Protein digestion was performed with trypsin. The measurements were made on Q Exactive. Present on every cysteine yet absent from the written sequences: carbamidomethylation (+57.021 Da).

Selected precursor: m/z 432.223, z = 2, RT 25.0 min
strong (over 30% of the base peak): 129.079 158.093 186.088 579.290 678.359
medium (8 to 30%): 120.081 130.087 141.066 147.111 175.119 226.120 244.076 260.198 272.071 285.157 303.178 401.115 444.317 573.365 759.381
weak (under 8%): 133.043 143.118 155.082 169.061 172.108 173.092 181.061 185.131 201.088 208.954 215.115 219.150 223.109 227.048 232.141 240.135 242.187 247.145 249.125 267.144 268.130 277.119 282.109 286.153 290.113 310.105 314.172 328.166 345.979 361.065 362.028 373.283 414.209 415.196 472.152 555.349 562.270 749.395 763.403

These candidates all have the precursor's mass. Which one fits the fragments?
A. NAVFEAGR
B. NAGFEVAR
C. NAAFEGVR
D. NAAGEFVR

Choose A, NAVFEAGR.

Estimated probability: 99%
Fragment matches: 579.29 y5, 678.36 y6, 158.09 a2, 186.09 b2, 303.18 y3, 285.16 b3, 120.08 imm F, 175.12 y1, 268.13 b3-NH3, 277.12 int. FE, 201.09 int. EA, 286.15 y3-NH3, 219.15 int. VF-CO, 749.40 y7, 232.14 y2, 247.15 int. VF, 267.14 b3-H2O, 215.12 y2-NH3, 414.21 y4-H2O, 249.13 int. FE-CO, 169.06 b2-NH3, 173.09 int. EA-CO, 415.20 b4-NH3